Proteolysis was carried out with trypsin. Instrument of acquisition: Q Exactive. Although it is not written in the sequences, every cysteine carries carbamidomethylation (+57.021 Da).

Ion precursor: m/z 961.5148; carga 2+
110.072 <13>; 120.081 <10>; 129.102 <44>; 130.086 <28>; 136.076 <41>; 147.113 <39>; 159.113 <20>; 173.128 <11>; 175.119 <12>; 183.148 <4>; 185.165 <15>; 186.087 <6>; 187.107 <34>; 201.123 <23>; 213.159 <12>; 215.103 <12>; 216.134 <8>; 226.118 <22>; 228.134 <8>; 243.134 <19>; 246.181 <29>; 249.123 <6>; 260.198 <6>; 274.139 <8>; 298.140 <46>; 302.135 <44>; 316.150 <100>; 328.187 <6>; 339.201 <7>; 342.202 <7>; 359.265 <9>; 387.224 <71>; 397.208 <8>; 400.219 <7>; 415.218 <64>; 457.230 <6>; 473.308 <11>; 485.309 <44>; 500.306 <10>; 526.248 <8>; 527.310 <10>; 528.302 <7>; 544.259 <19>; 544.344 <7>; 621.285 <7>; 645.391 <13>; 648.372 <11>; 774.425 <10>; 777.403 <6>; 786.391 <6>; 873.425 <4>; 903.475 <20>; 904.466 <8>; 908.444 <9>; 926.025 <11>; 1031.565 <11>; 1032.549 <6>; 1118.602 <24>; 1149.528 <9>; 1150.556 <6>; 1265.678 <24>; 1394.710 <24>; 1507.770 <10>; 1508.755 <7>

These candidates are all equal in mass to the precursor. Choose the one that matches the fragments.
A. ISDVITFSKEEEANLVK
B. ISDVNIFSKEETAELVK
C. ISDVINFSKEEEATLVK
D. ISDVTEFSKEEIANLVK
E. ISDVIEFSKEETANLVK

(E)
Ion types: b and y; matched: 10 for A, 6 for B, 8 for C, 8 for D and 15 for E.

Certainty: 0.99
Fragment ions: [(147.113, "y1"), (246.181, "y2"), (359.265, "y3"), (473.308, "y4"), (544.344, "y5"), (645.391, "y6"), (903.475, "y8"), (1031.565, "y9"), (1118.602, "y10"), (1265.678, "y11"), (1394.710, "y12"), (201.123, "b2"), (316.150, "b3"), (415.218, "b4"), (528.302, "b5"), (129.102, "y1-H2O"), (130.086, "y1-NH3"), (298.140, "b3-H2O"), (397.208, "b4-H2O"), (173.128, "a2"), (387.224, "a4"), (500.306, "a5"), (185.165, "internal-VI-CO"), (186.087, "internal-AN"), (187.107, "internal-DV-CO"), (213.159, "internal-VI"), (215.103, "internal-DV"), (216.134, "internal-SK"), (228.134, "internal-NL"), (243.134, "internal-IE"), (302.135, "internal-SDV"), (328.187, "internal-DVI"), (342.202, "internal-VIE"), (400.219, "internal-TANL"), (457.230, "internal-DVIE"), (120.081, "imm(F)")]